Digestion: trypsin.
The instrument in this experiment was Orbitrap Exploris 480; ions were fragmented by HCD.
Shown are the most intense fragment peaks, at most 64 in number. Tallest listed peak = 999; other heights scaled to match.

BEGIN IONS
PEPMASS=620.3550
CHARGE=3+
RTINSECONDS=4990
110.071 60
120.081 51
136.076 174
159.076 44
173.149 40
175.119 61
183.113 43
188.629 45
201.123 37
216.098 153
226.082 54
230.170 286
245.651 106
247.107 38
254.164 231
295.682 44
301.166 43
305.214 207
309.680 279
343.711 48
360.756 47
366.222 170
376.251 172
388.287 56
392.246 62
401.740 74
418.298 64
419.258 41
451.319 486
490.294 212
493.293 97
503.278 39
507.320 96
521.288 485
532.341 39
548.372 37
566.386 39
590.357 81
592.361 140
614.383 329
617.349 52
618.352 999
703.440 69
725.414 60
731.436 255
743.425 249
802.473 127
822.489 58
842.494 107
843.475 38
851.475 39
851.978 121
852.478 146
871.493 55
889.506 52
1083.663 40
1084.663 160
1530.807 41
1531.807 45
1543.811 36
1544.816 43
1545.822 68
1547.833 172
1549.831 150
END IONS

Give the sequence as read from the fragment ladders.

From precursor m/z 620.3550 and charge 3+, the neutral mass comes to 1858.043 Da.

Beginning at water plus a proton (19.018), read the y ions from the C-terminus:
y1 451.319: +432.301 = K(+304.21)
y2 614.383: +163.064 = Y
y3 743.425: +129.042 = E
y4 842.494: +99.069 = V
Whole peptide (MH+) minus the last y ion: 1016.56 = unidentified residues

Starting from a proton (1.007), the b series reads from the N-terminus:
b1 376.251: +375.244 = A with the terminal +304.21
b2 490.294: +114.043 = N
b3 618.352: +128.058 = Q
b4 731.436: +113.084 = L/I
b5 802.473: +71.037 = A
b6 889.506: +87.033 = S

The complement of y 842.494 lies 128.06 from b 889.506: Q

Peptide: (tmtpro)-ANQLASQVEYK(tmtpro) | calculated mass: 1858.045 Da. Caveat: nothing in these steps tells L from I.

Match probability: 99%
Fragment matches: 451.319 (y1) | 614.383 (y2) | 743.425 (y3) | 842.494 (y4) | 376.251 (b1) | 490.294 (b2) | 618.352 (b3) | 731.436 (b4) | 802.473 (b5) | 889.506 (b6) | 725.414 (y3-18) | 871.493 (b6-18) | 590.357 (a3) | 703.440 (a4) | 159.076 (int(AS)) | 216.098 (int(SQ)) | 136.076 (Y immonium) | 305.214 (intact tag)